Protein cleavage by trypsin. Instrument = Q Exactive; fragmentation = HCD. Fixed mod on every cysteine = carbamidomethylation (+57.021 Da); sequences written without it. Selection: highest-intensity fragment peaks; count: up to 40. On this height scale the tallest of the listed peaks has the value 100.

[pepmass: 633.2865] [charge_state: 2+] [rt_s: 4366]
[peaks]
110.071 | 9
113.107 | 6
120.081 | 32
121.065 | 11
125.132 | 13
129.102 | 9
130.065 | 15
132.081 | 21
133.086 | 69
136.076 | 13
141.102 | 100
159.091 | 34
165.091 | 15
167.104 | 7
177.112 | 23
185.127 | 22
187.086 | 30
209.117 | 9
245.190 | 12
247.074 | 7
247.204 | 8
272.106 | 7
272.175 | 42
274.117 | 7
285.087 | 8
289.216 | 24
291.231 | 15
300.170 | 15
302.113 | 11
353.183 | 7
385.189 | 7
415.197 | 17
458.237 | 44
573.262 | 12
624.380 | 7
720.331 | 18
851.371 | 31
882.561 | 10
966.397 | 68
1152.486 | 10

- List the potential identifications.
  1. LWDMFDSWR[+10.0083] (confidence 0.99)

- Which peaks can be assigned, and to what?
  966.397: y7, 458.237: y3, 272.175: a2, 159.091: W immonium, 120.081: F immonium, 851.371: y6, 185.127: y1, 720.331: y5, 415.197: b3, 300.170: b2, 573.262: y4, 302.113: internal WD, 1152.486: y8, 247.074: internal DM, 274.117: internal SW

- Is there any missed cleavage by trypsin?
  The peptide contains none.